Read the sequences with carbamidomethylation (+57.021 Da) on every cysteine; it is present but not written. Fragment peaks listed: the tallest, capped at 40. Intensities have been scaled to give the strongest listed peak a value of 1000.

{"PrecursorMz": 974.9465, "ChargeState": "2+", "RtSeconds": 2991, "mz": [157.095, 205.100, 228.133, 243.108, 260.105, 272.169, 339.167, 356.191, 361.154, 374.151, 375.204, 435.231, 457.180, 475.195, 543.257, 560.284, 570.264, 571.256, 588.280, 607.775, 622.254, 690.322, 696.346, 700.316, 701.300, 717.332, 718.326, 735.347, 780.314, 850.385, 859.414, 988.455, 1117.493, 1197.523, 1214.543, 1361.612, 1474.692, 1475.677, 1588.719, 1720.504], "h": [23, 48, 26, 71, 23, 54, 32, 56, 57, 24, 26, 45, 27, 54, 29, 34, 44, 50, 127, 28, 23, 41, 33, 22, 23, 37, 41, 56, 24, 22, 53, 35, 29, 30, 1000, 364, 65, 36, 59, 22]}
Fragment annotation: 205.10 -> a2+ | 228.13 -> internal NL | 243.11 -> internal QN | 260.11 -> internal MQ | 272.17 -> y2+ | 356.19 -> internal QNL | 361.15 -> b3+ | 374.15 -> internal MQN | 375.20 -> internal NLF | 435.23 -> y3+ | 457.18 -> b4-H2O+ | 475.20 -> b4+ | 560.28 -> a5+ | 570.26 -> b5-H2O+ | 571.26 -> b5-NH3+ | 588.28 -> b5+ | 607.78 -> y9++ | 696.35 -> y5+ | 717.33 -> b6-H2O+ | 718.33 -> b6-NH3+ | 735.35 -> b6+ | 780.31 -> internal PEEYNF | 850.39 -> y13-NH3++ | 859.41 -> y6+ | 988.46 -> y7+ | 1117.49 -> y8+ | 1197.52 -> y9-NH3+ | 1214.54 -> y9+ | 1361.61 -> y10+ | 1474.69 -> y11+ | 1588.72 -> y12+
First choice: TMQNLFPEEYNFYPR - high
Modifications: none; Molecular formula: C90H125N21O26S; Monoisotopic mass: 1947.8825 Da; Precursor error: -2.1 ppm; Matched intensity: 91%; Order not fixed by the main ion series: T1-Q3, N11-F12, P14-R15

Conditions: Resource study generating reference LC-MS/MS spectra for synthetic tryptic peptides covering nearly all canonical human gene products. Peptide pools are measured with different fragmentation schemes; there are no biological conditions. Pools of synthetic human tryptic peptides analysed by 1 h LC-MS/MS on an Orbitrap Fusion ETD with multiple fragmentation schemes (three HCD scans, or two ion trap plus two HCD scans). Experimental condition: run type: standard. Spectra were acquired by HCD fragmentation. These are synthetic peptides, not a digest.